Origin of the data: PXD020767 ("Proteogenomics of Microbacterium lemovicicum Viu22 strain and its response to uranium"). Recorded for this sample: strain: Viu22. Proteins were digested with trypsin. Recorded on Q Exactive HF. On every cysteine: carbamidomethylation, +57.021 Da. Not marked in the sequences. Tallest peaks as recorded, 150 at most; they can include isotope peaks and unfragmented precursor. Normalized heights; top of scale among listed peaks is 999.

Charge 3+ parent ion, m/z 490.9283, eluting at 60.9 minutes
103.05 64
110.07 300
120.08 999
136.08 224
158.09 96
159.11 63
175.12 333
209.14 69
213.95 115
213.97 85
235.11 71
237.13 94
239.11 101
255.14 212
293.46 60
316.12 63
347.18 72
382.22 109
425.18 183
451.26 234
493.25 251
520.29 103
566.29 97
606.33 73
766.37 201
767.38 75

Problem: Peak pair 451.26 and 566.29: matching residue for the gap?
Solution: The observed gap, 115.03, agrees with the residue mass of aspartate (D), 115.03.

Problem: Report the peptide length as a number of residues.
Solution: Length: 12 residues.

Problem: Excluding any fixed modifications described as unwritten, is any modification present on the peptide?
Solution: No.

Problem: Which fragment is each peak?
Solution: 175.12 [y1 +R], 451.26 [y3 +YL], 566.29 [y4 +D], 766.37 [y6 +AE], 237.13 [b2 +HV], 493.25 [b4 +QQ], 606.33 [b5 +L], 158.09 [y1-NH3], 347.18 [b3-H2O], 209.14 [a2], 316.12 [AED internal], 110.07 [immonium H], 136.08 [immonium Y], 767.38 [y6 M+1]

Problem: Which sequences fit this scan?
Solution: HVQQLVAEDYLR
Estimated confidence: high
Lower-ranked matches: none

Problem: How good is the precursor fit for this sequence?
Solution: Compared with the calculated m/z (490.9282), the error amounts to +0.3 ppm.

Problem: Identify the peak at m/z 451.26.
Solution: That peak, m/z 451.26, is y3: the last 3 residues (YLR), charge 1+.

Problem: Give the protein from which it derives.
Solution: Isocitrate dehydrogenase [NADP] (MTE01_02430, A0A4Y3QIG2, Microbacterium testaceum), residues 587 to 598.